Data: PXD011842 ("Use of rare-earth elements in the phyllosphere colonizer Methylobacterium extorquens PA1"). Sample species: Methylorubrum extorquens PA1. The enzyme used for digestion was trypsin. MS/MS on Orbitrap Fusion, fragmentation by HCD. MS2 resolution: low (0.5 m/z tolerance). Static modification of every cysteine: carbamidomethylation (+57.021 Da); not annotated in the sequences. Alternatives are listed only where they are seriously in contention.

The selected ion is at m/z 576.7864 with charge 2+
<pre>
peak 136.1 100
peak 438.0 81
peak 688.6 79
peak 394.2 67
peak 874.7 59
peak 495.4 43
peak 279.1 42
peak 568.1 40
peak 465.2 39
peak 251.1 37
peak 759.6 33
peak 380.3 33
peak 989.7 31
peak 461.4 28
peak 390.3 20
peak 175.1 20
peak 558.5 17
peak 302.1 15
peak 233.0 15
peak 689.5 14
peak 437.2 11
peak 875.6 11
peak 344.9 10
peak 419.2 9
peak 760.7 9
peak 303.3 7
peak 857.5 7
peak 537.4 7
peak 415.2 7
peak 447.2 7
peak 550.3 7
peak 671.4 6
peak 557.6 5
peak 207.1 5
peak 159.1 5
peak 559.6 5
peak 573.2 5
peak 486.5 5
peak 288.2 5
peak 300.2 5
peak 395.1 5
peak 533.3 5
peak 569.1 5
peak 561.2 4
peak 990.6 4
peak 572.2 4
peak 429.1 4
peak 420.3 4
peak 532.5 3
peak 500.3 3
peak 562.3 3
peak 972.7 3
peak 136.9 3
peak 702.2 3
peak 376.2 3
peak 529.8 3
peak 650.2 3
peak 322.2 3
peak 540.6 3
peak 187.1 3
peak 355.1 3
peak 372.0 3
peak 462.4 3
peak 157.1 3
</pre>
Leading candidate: YDDAINASKR [secure, 99%]
Mods: none | Chemical formula: C48H77N15O18 | Matched intensity: 75% | Cleavages seen: 8 of 9 | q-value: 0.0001 | Protein: Outer membrane protein assembly factor BamD (bamD, A0A2N9AQJ1) | Neutral mass: 1151.558 Da | Residues whose order the peaks leave open: S8-K9
Explained peaks: y1-H2O at 157.1; y1 at 175.1; a2 at 251.1; b2 at 279.1; y5²⁺ at 288.2; y6²⁺ at 344.9; b3-H2O at 376.2; y7²⁺ at 380.3; y3 at 390.3; b3 at 394.2; b3 M+1 at 395.1; a4 at 437.2; y8²⁺ at 438.0; b4-H2O at 447.2; y4 at 461.4; y4 M+1 at 462.4; b4 at 465.2; y9²⁺ at 495.4; a5 at 550.3; y5-NH3 at 558.5; y5-NH3 M+1 at 559.6; precursor-H2O²⁺ at 568.1; y6-NH3 at 671.4; y6 at 688.6; y6 M+1 at 689.5; y7 at 759.6; y7 M+1 at 760.7; y8-NH3 at 857.5; y8 at 874.7; y8 M+1 at 875.6; y9 at 989.7; y9 M+1 at 990.6